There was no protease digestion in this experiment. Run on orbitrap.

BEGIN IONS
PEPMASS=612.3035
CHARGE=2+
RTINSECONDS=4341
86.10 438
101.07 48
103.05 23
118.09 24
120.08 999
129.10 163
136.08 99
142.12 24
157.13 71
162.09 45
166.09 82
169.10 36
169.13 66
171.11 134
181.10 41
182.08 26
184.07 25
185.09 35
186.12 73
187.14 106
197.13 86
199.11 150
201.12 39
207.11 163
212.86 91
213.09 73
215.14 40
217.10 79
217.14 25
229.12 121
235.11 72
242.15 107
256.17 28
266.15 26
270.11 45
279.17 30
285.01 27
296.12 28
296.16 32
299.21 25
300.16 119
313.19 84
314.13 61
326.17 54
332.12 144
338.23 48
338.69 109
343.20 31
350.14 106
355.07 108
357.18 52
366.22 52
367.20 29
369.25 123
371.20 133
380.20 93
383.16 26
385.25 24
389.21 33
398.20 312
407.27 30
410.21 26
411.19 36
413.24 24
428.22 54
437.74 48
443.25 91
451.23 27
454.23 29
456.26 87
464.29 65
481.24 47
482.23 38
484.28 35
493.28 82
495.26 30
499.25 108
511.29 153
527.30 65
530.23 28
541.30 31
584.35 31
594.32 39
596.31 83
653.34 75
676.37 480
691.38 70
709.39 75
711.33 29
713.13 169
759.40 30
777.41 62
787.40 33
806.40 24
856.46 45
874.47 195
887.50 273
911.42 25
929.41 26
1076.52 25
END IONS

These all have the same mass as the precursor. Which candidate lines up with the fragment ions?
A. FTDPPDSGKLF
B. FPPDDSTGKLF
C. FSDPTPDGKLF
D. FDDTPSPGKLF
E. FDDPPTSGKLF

The answer is C.

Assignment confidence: confident
Annotated peaks: 166.09: y1 +F; 279.17: y2 +L; 407.27: y3 +K; 464.29: y4 +G; 676.37: y6 +PD; 338.69: y6 2+; 777.41: y7 +T; 389.21: y7 2+; 874.47: y8 +P; 437.74: y8 2+; 235.11: b2 +FS; 350.14: b3 +D; 856.46: y8-H2O; 217.10: b2-H2O; 332.12: b3-H2O; 530.23: b5-H2O; 207.11: a2; 270.11: internal PDG; 296.12: internal DPT-H2O; 296.16: internal PTP; 299.21: internal GKL; 314.13: internal DPT; 398.20: internal PDGK; 411.19: internal DPTP; 511.29: internal PDGKL; 596.31: internal PTPDGK; 86.10: L/I immonium; 120.08: F immonium